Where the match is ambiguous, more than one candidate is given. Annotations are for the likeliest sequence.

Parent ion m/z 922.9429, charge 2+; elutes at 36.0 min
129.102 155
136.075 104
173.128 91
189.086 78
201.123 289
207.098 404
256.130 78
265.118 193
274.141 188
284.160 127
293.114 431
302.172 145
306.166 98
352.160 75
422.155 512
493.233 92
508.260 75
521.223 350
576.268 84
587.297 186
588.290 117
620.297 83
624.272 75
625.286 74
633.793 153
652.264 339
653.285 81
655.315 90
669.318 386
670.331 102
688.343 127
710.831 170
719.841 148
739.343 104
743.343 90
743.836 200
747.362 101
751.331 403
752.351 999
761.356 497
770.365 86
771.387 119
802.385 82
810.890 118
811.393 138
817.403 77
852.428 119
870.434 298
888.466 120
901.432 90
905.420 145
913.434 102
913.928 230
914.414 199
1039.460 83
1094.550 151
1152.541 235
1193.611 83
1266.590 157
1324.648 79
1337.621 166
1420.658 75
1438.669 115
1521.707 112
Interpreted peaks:
207.10,y2
306.17,y3
508.26,y5
1094.55,y10
1193.61,y11
1324.65,y12
293.11,b2
422.16,b3
521.22,b4
652.26,b5
751.33,b6
1039.46,b8
1152.54,b9
1266.59,b10
633.79,b10^2
1337.62,b11
669.32,b11^2
1438.67,b12
719.84,b12^2
770.37,b13^2
189.09,y2-H2O
625.29,b10-NH3^2
1420.66,b12-H2O
710.83,b12-H2O^2
1521.71,b13-H2O
761.36,b13-H2O^2
810.89,b14-H2O^2
811.39,b14-NH3^2
265.12,a2
624.27,a5
913.93,precursor-H2O^2
173.13,internal-TV-CO
201.12,internal-TV
256.13,internal-ATT-H2O
274.14,internal-ATT
284.16,internal-TTV-H2O
302.17,internal-TTV
136.08,Imm-Y
Suggested sequence: YEEVMVKC(cam)INATTVTS - secure, 99%
Formula: C78H129N19O28S2; Calculated monoisotopic mass: 1843.8696 Da; Explained intensity: 64%; Measured neutral mass: 1843.871 Da; Order taken from the database: Y1-E2, K7-C8, T15-S16

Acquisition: Sample conditions: run type: standard. Precursor fragmentation: HCD. These are synthetic peptides, not a digest.